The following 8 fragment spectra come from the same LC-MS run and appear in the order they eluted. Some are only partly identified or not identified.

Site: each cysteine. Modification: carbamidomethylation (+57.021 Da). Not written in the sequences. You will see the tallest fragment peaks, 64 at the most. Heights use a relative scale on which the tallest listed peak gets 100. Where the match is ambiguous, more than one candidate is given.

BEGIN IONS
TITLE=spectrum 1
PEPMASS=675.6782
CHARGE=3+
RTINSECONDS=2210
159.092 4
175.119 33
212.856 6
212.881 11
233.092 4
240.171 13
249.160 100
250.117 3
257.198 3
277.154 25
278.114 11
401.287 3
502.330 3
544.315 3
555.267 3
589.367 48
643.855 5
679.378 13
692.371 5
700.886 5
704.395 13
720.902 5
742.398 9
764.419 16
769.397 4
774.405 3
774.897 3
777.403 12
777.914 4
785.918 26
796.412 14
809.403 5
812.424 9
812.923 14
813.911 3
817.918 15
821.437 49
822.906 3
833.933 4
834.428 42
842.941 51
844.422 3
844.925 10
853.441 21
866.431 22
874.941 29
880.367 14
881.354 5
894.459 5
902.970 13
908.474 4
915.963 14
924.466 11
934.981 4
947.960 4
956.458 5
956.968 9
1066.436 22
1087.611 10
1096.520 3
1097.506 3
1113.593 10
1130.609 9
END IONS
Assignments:
y1 175.119
a2 249.160
int. YN-CO 250.117
b2 277.154
int. YN 278.114
y3 401.287
y4 502.330
y5 589.367
y11^2 643.855
y12-NH3^2 692.371
y12^2 700.886
y6 704.395
y13-CH4SO^2 742.398
y13^2 774.405
y14-CH4SO^2 785.918
y14-NH3^2 809.403
y14^2 817.918
y15-CH4SO^2 842.941
y15-NH3^2 866.431
y15^2 874.941
y16-CH4SO^2 924.466
y16-NH3^2 947.960
y16^2 956.458
y16^2 iso1 956.968
y10-NH3 1113.593
y10 1130.609
Peptide: LYNSM[Oxidation]NRPGTK[Carbamyl]DSTLIR
Estimated probability: 80%
Other candidates: none of these - 20%
Measured neutral mass: 2024.013 Da

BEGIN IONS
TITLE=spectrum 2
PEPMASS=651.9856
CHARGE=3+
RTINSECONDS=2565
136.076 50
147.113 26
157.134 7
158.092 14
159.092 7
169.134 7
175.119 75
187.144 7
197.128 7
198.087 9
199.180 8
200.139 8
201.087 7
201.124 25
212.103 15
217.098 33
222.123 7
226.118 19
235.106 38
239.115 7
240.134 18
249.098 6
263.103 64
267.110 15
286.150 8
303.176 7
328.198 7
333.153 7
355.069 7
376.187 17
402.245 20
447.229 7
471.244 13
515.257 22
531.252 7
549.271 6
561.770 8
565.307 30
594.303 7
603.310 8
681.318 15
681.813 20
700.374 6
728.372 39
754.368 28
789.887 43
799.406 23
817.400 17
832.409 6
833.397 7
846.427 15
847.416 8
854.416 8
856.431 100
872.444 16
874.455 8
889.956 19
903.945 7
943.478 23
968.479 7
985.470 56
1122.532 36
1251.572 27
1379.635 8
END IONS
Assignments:
imm Y 136.076
y1-NH3 158.092
y1 175.119
int. AK 200.139
a2 235.106
int. EH-CO 239.115
int. EH-H2O 249.098
b2 263.103
int. EH 267.110
y2-NH3 286.150
y2 303.176
int. AKQ 328.198
b3 376.187
y3 402.245
y9^2 561.770
y4 565.307
y11-H2O^2 681.318
y11-NH3^2 681.813
y5 728.372
y12^2 754.368
y13^2 789.887
y6 799.406
y14^2 846.427
y7 856.431
y15^2 903.945
y8 985.470
y9 1122.532
y10 1251.572
y11 1379.635
Peptide: FDLAKQEHEGAYYVQR
Estimated probability: 99%
Other candidates: none
Share of listed intensity explained: 66%
From protein: Pyruvate kinase (DPMN_181123, A0A9D4I507)
Measured neutral mass: 1952.935 Da

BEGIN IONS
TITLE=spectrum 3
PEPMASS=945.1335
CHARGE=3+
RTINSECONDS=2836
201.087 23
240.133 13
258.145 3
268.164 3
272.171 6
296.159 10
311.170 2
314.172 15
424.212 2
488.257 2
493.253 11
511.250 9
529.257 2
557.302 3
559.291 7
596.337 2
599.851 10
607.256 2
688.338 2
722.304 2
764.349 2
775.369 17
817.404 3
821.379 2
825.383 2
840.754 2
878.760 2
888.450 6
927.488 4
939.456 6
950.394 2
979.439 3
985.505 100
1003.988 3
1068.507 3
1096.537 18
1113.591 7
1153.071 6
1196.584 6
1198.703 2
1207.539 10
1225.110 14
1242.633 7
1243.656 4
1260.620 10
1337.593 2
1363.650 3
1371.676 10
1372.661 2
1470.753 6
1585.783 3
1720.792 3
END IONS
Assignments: nothing assigned
Peptide: unidentified
Measured neutral mass: 2832.379 Da

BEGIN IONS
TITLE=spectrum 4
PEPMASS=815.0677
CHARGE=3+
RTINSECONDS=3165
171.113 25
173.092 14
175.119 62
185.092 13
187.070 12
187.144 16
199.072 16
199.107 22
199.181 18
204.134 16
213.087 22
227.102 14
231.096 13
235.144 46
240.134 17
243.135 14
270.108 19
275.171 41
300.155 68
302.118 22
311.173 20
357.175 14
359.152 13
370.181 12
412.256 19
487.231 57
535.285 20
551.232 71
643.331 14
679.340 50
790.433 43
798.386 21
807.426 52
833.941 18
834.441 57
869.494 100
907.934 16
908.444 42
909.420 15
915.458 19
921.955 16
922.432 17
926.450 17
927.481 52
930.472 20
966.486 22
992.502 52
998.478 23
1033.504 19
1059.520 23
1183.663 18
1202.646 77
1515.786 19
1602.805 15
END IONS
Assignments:
b2 171.113
b3 300.155
int. GELG 357.175
y12-H2O^2 643.331
y7 790.433
y17^2 907.934
y17^2 iso1 908.444
b10-H2O 909.420
y9 992.502
y11 1202.646
y14 1515.786
y15 1602.805
Peptide: IGELGGTPDSPDTPISDSGTLERK with an M+1 precursor
Estimated probability: 90%
Other candidates: none
Share of listed intensity explained: 26%
From protein: Uncharacterized protein (DPMN_018825, A0A9D4NHA9)
Measured neutral mass: 2442.181 Da (M+1 peak)

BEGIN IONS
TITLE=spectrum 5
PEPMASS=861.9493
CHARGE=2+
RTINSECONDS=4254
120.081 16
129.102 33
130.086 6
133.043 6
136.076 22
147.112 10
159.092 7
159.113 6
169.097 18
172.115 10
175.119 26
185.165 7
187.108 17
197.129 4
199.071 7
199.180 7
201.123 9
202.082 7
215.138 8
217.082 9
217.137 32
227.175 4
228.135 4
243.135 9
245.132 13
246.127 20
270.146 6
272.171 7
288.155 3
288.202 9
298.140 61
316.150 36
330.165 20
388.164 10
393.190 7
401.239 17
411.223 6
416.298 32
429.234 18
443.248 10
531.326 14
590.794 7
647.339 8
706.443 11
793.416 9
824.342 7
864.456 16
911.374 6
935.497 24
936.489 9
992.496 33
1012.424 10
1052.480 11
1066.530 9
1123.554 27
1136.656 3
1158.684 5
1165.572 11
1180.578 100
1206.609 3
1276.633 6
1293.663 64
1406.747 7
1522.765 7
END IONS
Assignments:
imm F 120.081
y1-H2O 129.102
y1-NH3 130.086
y1 147.112
a2 159.113
b2-H2O 169.097
b2 187.108
int. SE-H2O 199.071
int. IL-CO 199.180
int. EI-CO 215.138
int. SE 217.082
int. IL 227.175
int. LGG 228.135
int. EI 243.135
a3 288.155
b3-H2O 298.140
b3 316.150
int. SEI 330.165
a4 401.239
b4-H2O 411.223
y3 416.298
b4 429.234
int. SEIL 443.248
y4 531.326
y11^2 590.794
y12^2 647.339
y6 793.416
y7 864.456
y8 935.497
y9 1066.530
y10 1123.554
y11 1180.578
y12-NH3 1276.633
y12 1293.663
y13 1406.747
Peptide: VSEILGGMAAFDDLRK with an M+1 precursor
Estimated probability: 99%
Other candidates: none
Share of listed intensity explained: 67%
From protein: Glycosyl hydrolase family 13 catalytic domain-containing protein (DPMN_099351, A0A9D4R7K3)
Measured neutral mass: 1721.884 Da (M+1 peak)

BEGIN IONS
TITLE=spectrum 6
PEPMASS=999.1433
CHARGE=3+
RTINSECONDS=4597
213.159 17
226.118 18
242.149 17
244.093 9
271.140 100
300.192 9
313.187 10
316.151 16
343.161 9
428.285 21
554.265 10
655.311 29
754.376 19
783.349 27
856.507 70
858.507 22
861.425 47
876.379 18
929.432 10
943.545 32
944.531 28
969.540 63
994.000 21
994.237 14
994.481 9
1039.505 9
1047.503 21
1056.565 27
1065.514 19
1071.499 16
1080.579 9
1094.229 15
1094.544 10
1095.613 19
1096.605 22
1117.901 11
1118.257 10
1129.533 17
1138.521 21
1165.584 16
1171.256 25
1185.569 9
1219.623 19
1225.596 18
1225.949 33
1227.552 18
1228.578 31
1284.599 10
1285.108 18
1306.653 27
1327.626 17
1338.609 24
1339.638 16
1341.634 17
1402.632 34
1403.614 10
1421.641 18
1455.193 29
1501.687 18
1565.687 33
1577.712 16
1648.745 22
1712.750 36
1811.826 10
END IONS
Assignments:
b3 271.140
int. QAL 313.187
int. DNL 343.161
y13^2 783.349
y7 929.432
y9 1129.533
b11-H2O 1165.584
y12 1402.632
y13-CH4SO 1501.687
y13 1565.687
y14 1712.750
y15 1811.826
Peptide: AQALQDLTDNLVFYGTDAENTM[Oxidation]YKEK with an M+1 precursor
Estimated probability: 80%
Other candidates: AQALQDLTDN[Deamidated]LVFYGTDAENTM[Oxidation]YKEK - 5%; none of these - 15%
A deamidated peptide is hard to tell from a heavier isotope of the unmodified one.
Measured neutral mass: 2994.408 Da (M+1 peak)

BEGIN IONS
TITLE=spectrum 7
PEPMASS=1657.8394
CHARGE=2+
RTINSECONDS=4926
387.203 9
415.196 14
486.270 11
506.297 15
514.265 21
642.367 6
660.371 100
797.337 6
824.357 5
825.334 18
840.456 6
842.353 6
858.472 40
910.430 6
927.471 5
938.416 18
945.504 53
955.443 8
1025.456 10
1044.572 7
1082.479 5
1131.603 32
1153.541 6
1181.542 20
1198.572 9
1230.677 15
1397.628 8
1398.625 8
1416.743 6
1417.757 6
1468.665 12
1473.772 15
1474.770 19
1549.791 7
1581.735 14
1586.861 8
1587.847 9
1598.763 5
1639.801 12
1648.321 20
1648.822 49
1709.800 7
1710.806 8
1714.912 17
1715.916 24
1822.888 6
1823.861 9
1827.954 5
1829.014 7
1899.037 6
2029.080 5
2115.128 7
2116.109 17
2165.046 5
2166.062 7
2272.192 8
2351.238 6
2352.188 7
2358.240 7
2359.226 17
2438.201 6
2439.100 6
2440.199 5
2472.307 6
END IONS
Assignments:
int. PGPY 415.196
y4 506.297
int. PGPYV 514.265
y6 660.371
b7-H2O 824.357
b7-NH3 825.334
y8-H2O 840.456
b7 842.353
y8 858.472
b8-NH3 938.416
y9 945.504
b8 955.443
b9-NH3 1025.456
y10 1044.572
b10-NH3 1082.479
y11 1131.603
b11-NH3 1181.542
b11 1198.572
y12 1230.677
b13-NH3 1397.628
b13-NH3 iso1 1398.625
y13 1416.743
y13 iso1 1417.757
b14-NH3 1468.665
y14 1473.772
y14 iso1 1474.770
b15-NH3 1581.735
y15 1586.861
b15 1598.763
parent-NH3^2 1648.321
parent-NH3^2 iso1 1648.822
b17-NH3 1709.800
b17-NH3 iso1 1710.806
y17 1714.912
y17 iso1 1715.916
b18-NH3 1822.888
y19 1899.037
y21 2115.128
b21-NH3 2165.046
b21-NH3 iso1 2166.062
y24 2358.240
y24 iso1 2359.226
b24-NH3 2438.201
Peptide: QSPMFNHLSGVSEAIGALGWVSVSPTPGPYVK with an M+2 precursor
Estimated probability: 90%
Other candidates: none
Share of listed intensity explained: 81%
From protein: CAP N-terminal domain-containing protein (DPMN_070863, A0A9D3Z251)
Measured neutral mass: 3313.664 Da (M+2 peak)

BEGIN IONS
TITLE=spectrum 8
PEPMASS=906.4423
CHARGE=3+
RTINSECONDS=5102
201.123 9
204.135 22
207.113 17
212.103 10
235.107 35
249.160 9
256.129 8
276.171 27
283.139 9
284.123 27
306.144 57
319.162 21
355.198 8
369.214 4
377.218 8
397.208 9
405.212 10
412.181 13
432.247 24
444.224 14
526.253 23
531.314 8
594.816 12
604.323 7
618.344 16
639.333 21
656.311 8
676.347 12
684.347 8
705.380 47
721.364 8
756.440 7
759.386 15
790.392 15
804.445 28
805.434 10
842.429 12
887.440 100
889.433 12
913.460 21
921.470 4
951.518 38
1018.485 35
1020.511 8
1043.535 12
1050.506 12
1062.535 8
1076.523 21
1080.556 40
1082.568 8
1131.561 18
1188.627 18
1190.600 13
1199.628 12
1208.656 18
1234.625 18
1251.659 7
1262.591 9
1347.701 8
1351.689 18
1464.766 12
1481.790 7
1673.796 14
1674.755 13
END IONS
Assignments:
a2 207.113
b2 235.107
int. PNA 283.139
int. PAD 284.123
b3 306.144
a4 377.218
int. PADI 397.208
b4 405.212
int. PNAE 412.181
y8^2 444.224
int. PADIE 526.253
y5 604.323
int. PADIEI 639.333
int. PNAEMI 656.311
y7 790.392
y8 887.440
y9 1018.485
b10 1043.535
y10 1131.561
y11 1262.591
y15 1673.796
Peptide: SFAVPADIEIPNAEMIMPGENAIMR with an M+1 precursor
Estimated probability: 65%
Other candidates: SFAVPADIEIPN[Deamidated]AEMIMPGENAIMR - 20%
A deamidated peptide is hard to tell from a heavier isotope of the unmodified one.
From protein: Elongation factor Tu (DPMN_118685, A0A9D4GGW5)
Measured neutral mass: 2716.305 Da (M+1 peak)

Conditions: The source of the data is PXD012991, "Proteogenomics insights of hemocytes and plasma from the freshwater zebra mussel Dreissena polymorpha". Origin (species): Dreissena polymorpha. Protein cleavage by trypsin. Acquisition instrument: Q Exactive.